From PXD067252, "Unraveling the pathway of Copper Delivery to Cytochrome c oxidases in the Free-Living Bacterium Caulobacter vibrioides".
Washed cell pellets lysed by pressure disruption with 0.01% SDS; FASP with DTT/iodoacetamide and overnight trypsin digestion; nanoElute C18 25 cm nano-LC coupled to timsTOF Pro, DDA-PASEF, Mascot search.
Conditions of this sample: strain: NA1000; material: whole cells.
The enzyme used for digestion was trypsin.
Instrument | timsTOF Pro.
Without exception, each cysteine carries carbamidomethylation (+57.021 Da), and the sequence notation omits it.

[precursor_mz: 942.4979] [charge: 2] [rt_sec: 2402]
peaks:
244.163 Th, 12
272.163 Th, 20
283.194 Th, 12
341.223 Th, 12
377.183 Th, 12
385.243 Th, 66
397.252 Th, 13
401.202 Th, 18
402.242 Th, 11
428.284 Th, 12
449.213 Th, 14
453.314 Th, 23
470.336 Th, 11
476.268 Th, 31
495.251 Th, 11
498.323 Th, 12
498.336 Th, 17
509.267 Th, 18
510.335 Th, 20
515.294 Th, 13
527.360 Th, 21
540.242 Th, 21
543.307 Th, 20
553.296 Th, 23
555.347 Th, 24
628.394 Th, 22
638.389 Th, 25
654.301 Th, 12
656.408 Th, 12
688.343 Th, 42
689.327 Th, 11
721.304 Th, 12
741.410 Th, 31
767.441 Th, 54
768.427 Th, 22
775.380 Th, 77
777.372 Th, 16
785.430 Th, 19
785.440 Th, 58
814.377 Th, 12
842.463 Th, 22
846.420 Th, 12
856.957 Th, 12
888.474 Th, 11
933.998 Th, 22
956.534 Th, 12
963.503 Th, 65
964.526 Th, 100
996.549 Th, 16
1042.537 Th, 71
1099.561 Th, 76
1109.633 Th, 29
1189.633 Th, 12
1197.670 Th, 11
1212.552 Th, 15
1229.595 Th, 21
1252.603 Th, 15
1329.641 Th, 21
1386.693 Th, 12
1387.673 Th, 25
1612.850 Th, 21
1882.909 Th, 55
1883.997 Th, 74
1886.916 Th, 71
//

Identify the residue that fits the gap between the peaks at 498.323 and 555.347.
Gap 57.024: glycine (G), residue mass 57.021.

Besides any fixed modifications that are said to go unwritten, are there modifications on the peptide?
None.

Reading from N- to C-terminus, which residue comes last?
Arginine, symbol R.

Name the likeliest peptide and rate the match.
TAVLLGTEGPGLSPDVMAR (firm, 99%)

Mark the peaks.
244.163: a3
272.163: b3
385.243: b4
401.202: LGTE internal
470.336: a5
476.268: y4
498.323: b5
527.360: a6
555.347: b6
638.389: b7-18
656.408: b7
688.343: y6
767.441: b8-18
775.380: y7
785.440: b8
842.463: b9
888.474: y8
933.998: prec-17^2
996.549: b11
1042.537: y10
1099.561: y11
1109.633: b12
1329.641: y13
1386.693: y14
1612.850: y16
1883.997: prec

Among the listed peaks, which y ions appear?
y4, y6, y7, y8, y10, y11, y13, y14 and y16.

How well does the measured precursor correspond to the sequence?
The computed m/z is 942.4984; the error is therefore -0.5 ppm.

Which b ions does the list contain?
b3, b4, b5, b6, b7, b8, b9, b11 and b12.